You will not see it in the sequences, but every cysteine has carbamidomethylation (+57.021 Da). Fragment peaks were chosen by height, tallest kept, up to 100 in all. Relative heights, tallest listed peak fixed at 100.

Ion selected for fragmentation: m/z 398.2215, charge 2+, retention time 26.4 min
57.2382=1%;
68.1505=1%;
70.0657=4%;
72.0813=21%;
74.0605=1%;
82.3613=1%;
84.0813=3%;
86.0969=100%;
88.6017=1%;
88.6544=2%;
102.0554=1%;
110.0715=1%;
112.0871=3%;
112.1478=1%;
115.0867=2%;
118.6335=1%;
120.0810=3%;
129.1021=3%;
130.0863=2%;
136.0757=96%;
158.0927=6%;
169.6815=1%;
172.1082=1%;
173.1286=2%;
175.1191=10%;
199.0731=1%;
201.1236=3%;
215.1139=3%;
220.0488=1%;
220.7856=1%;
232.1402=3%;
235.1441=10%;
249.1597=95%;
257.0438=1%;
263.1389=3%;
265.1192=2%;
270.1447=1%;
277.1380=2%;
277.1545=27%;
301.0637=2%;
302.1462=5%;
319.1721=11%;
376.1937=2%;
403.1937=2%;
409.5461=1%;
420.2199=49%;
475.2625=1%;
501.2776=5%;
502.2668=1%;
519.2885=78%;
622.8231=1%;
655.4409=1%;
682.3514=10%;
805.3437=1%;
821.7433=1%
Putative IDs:
1. LYVTSGR 99%
Calculated monoisotopic mass: 794.4287 Da
Precursor error: -0.3 ppm
Explained intensity: 91%
Protein match: Hemopexin (Hpx, P20059)
Location: 370-376
Organism: Rattus norvegicus
Neutral mass: 794.428 Da
Residues whose order the peaks leave open: none
Interpreted peaks: 72.0813: imm V; 74.0605: imm T; 86.0969: imm L/I; 112.0871: imm R-NH3; 136.0757: imm Y; 158.0927: y1-NH3; 173.1286: int VT-CO; 175.1191: y1; 201.1236: int VT; 215.1139: y2-NH3; 232.1402: y2; 235.1441: int YV-CO; 249.1597: a2; 263.1389: int YV; 277.1545: b2; 302.1462: y3-NH3; 319.1721: y3; 403.1937: y4-NH3; 420.2199: y4; 501.2776: y5-H2O; 502.2668: y5-NH3; 519.2885: y5; 682.3514: y6

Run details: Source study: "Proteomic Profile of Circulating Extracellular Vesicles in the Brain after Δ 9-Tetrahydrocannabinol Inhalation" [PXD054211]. The sample was obtained from Rattus norvegicus. Sample conditions: strain: Wistar; material: cerebrospinal fluid extracellular vesicles; extract: size-exclusion EV isolation, RIPA lysis, tryptic digest. Protein digestion was performed with trypsin. MS instrument: Q Exactive HF-X.